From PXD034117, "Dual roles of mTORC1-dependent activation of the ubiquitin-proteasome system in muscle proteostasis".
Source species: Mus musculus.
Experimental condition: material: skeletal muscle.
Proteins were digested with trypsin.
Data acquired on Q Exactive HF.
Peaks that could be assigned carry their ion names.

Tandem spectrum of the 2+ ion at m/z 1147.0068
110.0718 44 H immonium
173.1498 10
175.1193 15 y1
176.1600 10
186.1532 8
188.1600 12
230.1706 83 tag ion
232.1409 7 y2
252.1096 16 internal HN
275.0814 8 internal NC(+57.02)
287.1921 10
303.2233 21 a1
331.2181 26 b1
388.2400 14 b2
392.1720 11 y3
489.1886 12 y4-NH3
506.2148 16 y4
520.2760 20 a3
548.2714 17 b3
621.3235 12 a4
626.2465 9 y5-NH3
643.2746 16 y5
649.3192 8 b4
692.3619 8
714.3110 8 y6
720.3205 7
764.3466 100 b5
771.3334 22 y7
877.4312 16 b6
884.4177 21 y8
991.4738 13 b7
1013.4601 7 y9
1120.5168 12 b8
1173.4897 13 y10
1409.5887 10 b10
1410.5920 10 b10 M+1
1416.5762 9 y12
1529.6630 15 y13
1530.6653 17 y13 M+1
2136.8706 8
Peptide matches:
#1 (+229.16)-TGC(+57.02)TDINEC(+57.02)EIGAHNC(+57.02)GR (99%)
Modified residues: a TMT 6/10/11-plex tag on the N-terminus, carbamidomethylation on C3, carbamidomethylation on C9 and carbamidomethylation on C16
Elemental formula: C86[13C]4H146N29[15N]O34S3
Calculated mass: 2291.9884 Da
Share of listed intensity explained: 90%
Source protein: Fibrillin-1 (Fbn1, Q61554)
Organism: Mus musculus
Observed mass: 2291.999 Da